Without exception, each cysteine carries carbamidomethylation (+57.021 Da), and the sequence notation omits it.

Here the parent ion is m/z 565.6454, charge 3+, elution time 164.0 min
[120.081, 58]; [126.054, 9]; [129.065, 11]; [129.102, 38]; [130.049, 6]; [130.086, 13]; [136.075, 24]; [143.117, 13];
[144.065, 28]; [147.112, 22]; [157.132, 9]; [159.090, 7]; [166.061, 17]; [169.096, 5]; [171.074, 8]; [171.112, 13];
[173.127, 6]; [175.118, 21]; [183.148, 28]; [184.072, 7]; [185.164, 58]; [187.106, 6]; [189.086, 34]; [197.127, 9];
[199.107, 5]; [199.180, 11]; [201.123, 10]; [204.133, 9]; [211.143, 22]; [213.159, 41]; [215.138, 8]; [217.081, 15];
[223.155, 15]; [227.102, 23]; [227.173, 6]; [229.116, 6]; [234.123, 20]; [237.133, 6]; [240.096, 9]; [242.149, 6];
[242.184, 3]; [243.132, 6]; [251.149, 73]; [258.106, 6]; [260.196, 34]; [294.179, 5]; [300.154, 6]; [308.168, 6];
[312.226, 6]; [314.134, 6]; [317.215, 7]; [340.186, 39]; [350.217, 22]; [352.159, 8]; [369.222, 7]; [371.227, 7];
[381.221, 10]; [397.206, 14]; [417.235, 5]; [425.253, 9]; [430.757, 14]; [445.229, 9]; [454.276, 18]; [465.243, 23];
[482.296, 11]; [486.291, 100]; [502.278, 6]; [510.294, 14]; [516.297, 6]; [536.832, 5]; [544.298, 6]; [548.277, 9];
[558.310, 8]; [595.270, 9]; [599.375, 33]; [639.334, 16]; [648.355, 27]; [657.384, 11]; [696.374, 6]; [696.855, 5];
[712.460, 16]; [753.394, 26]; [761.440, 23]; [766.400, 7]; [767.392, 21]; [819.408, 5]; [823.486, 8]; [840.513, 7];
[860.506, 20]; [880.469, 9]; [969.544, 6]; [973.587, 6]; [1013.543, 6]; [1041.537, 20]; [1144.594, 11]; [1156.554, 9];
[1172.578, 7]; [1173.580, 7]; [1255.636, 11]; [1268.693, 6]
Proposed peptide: DTPLEGLEQLLPELK (confidence 99%)
Modifications: none
Monoisotopic mass: 1693.9138 Da
Precursor mass error: +0.3 ppm
Backbone bonds with an ion: 8 of 14
Organism: Mus musculus
Precursor neutral mass: 1693.914 Da
Order taken from the database: D1-T2, L4-E8, P12-E13
Assigned peaks: 129.10 y1-H2O | 130.09 y1-NH3 | 147.11 y1 | 189.09 a2 | 217.08 b2 | 242.18 y2-H2O | 260.20 y2 | 300.15 internal LEG | 314.13 b3 | 340.19 internal PLE | 371.23 y3-H2O | 397.21 internal PLEG | 486.29 y4 | 510.29 internal PLEGL | 595.27 b6-H2O | 599.38 y5 | 639.33 internal PLEGLE | 712.46 y6 | 823.49 y7-NH3 | 840.51 y7
Likely also present: LHVDPENFRLLGNMIVIVLGHHLGK, 5+, precursor 565.12. Ions: 204.13 y2 | 251.15 b2 | 317.22 y3 | 350.22 b3 | 454.28 y4 | 465.24 b4 | 648.36 y6 | 761.44 y7 | 860.51 y8 | 973.59 y9

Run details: The sample was taken from Mus musculus. Recorded for this sample: genotype: wild type. Proteolysis: trypsin. Acquired on Q Exactive Plus with HCD.